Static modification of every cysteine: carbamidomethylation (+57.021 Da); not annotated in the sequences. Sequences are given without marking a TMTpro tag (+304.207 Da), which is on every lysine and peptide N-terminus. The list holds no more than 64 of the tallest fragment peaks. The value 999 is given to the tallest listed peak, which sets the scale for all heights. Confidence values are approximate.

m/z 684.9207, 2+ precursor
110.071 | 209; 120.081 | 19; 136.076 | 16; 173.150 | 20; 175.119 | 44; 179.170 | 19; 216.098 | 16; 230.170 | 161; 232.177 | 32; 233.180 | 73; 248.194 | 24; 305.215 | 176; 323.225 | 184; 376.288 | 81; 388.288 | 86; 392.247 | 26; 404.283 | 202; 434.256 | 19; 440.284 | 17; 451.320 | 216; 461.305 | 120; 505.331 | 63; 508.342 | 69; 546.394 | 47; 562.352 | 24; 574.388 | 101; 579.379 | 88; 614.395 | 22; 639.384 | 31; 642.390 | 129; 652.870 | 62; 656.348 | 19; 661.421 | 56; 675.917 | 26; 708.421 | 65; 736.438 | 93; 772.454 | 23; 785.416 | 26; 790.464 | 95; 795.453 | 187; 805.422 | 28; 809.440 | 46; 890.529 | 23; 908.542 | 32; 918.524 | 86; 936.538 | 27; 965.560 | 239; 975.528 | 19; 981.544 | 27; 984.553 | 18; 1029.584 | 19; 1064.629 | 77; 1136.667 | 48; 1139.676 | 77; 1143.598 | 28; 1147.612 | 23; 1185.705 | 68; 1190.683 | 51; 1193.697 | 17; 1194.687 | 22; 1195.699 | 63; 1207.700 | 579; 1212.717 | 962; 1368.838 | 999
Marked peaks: 305.215 tag ion; 376.288 a1; 404.283 b1; 451.320 y1; 461.305 b2; 546.394 a3; 562.352 y2-NH3; 574.388 b3; 579.379 y2; 661.421 b4; 675.917 precursor-H2O++; 708.421 y3; 772.454 b5-H2O; 790.464 b5; 795.453 y4; 890.529 y5-H2O; 908.542 y5; 918.524 b6; 965.560 y6; 1368.838 precursor
Top hit: VGISEQK
Reliability: 0.99
Calculated mass: 1367.8270 Da
Precursor mass error: -0.1 ppm
Matched intensity: 44%
Bonds covered: 6 of 6
Protein: E3 SUMO-protein ligase RanBP2 (Ranbp2, A0A8I5YC36)
Position in protein: 1726-1732
Species: Rattus norvegicus
Order not shown by the fragments: none

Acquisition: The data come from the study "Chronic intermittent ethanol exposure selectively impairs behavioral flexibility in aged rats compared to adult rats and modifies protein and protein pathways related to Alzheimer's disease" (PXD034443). The analysed material came from Rattus norvegicus. Sample details: material: hippocampus; time: young adult (8 weeks old at start); tmt mix: ethanol gavage and water gavage rats; fraction: 5. The proteins had been digested by trypsin. Measured on Q Exactive HF.